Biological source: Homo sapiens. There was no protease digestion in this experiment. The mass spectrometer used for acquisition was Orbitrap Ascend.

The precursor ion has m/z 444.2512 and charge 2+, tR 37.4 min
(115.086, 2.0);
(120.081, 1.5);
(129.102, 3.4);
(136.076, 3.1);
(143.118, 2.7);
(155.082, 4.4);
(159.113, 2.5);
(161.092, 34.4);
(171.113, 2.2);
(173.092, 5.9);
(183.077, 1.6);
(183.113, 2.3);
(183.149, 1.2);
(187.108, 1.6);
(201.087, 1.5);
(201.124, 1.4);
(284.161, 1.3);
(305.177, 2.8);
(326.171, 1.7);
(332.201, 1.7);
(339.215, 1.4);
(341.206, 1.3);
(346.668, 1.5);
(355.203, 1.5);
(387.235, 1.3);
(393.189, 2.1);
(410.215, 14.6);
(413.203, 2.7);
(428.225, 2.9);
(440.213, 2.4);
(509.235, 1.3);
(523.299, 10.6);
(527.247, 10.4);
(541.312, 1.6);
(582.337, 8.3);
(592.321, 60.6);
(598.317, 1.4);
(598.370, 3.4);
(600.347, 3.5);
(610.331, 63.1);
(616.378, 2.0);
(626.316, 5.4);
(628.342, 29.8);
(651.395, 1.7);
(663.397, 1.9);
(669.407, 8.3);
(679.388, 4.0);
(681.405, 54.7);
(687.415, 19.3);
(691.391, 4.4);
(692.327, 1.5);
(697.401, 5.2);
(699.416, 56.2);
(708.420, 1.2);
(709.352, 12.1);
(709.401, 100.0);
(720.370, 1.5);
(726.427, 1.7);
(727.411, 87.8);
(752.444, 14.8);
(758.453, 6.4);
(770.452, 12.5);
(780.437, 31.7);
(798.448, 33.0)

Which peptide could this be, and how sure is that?
EAARLSVAA (99%)

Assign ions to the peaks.
143.118 (int(VA-CO)) | 159.113 (int(SV-CO)) | 161.092 (y_2) | 171.113 (int(VA)) | 173.092 (a_2) | 183.077 (b_2-H2O) | 183.113 (int(LS-H2O)) | 187.108 (int(SV)) | 201.087 (b_2) | 201.124 (int(LS)) | 355.203 (b_7-H2O++) | 410.215 (b_4-H2O) | 428.225 (b_4) | 523.299 (b_5-H2O) | 541.312 (b_5) | 598.370 (y_6-H2O) | 600.347 (a_6) | 610.331 (b_6-H2O) | 616.378 (y_6) | 628.342 (b_6) | 669.407 (y_7-H2O) | 687.415 (y_7) | 699.416 (a_7) | 709.401 (b_7-H2O) | 727.411 (b_7) | 758.453 (y_8) | 770.452 (a_8) | 780.437 (b_8-H2O) | 798.448 (b_8)